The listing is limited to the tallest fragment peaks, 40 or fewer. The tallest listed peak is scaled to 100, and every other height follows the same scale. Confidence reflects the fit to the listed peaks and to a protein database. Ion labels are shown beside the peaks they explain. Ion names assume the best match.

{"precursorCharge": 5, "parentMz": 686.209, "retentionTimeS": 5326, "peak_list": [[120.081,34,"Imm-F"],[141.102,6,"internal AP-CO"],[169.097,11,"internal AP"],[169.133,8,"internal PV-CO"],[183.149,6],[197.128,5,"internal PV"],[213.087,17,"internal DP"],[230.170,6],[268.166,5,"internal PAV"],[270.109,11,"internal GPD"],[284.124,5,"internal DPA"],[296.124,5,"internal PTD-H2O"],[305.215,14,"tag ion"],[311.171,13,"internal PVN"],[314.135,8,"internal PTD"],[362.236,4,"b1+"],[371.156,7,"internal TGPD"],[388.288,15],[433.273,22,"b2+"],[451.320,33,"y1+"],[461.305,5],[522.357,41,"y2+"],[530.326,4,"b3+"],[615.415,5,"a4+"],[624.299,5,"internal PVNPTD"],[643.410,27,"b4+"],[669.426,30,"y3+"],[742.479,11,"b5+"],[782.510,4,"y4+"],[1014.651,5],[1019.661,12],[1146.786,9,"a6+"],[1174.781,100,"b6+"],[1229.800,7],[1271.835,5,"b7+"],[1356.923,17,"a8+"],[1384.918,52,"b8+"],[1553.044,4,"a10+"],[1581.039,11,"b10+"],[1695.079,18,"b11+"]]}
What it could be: {"[TMTpro]-GAPLVK[TMTpro]PLPVNPTDPAVTGPDIFAK[TMTpro]": "secure, 99%"}
Modified residues: a TMTpro tag on the N-terminus, a TMTpro tag on K6 and a TMTpro tag on K25; Chemical formula: C141[13C]21H263N31[15N]6O42; Calculated mass: 3426.0108 Da; Cleavages seen: 14 of 24; Protein: Tyrosine-protein phosphatase non-receptor type 23 (Ptpn23, O88902)

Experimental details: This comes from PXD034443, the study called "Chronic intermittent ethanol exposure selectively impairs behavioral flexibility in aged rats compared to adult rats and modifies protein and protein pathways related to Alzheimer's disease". Biological source: Rattus norvegicus. Recorded for this sample: material: hippocampus; time: young adult (8 weeks old at start); tmt mix: ethanol gavage and water gavage rats; fraction: 15. The enzyme used for digestion was trypsin. Data were collected on Q Exactive HF.